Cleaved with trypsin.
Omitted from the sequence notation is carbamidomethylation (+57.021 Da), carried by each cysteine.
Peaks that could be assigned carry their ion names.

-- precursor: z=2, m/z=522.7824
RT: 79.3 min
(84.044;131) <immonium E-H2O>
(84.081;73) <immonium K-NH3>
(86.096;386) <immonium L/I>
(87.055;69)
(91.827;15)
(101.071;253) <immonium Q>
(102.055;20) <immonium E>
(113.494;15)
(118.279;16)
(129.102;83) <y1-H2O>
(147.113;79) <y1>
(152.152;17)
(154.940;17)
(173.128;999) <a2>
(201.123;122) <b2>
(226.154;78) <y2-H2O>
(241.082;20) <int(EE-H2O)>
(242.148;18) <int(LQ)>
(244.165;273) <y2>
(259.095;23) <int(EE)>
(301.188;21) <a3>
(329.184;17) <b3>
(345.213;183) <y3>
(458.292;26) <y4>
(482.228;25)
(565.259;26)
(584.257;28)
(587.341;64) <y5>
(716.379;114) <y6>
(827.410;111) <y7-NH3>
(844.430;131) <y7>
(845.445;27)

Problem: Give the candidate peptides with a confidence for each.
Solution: SLQEEITPK
ID confidence: 99%

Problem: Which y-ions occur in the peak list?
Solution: y1, y2, y3, y4, y5, y6 and y7.

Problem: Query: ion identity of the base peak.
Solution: Assignment for m/z 173.128: a2, i.e. the first 2 residues (SL), charge 1+, minus CO.

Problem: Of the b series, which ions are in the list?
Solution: b2 and b3.

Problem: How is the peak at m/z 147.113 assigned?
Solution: The signal at m/z 147.113 is annotated y1: the last residue (K), charge 1+.